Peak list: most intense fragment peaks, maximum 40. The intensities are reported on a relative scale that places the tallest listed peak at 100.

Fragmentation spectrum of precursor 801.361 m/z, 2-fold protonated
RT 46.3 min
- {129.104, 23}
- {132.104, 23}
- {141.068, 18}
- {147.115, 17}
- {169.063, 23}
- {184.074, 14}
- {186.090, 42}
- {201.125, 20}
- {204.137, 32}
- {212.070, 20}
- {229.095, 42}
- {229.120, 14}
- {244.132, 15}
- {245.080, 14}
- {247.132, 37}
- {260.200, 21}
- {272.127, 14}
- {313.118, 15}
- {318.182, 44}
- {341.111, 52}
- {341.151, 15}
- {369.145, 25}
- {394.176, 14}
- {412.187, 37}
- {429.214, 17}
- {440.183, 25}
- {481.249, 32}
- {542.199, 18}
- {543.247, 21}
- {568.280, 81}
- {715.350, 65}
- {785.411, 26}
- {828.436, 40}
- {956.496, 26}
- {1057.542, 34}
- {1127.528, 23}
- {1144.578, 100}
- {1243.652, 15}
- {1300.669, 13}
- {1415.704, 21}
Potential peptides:
#1 NNSEFYKDEVEDI [90%]
Mods: none
Formula: C69H100N16O28
Monoisotopic mass: 1600.6893 Da
Matched intensity: 12%
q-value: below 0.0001
Observed mass: 1600.707 Da
Stretches of unproven order: S3-E11
Annotated peaks: 132.10 = y1+; 212.07 = b2-NH3+; 229.10 = b2+; 229.12 = y2-H2O+; 247.13 = y2+

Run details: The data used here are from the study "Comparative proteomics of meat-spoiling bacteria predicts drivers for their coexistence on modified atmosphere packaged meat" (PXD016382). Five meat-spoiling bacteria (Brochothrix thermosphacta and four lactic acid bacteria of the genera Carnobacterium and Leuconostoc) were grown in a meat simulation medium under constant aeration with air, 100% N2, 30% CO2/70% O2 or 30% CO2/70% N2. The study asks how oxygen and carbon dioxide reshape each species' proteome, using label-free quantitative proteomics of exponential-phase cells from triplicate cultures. Sample details: material: bacterial cells; medium: meat simulation medium; time: exponential growth phase. Proteins were digested with trypsin. Recorded with HCD fragmentation (instrument: Q Exactive HF-X).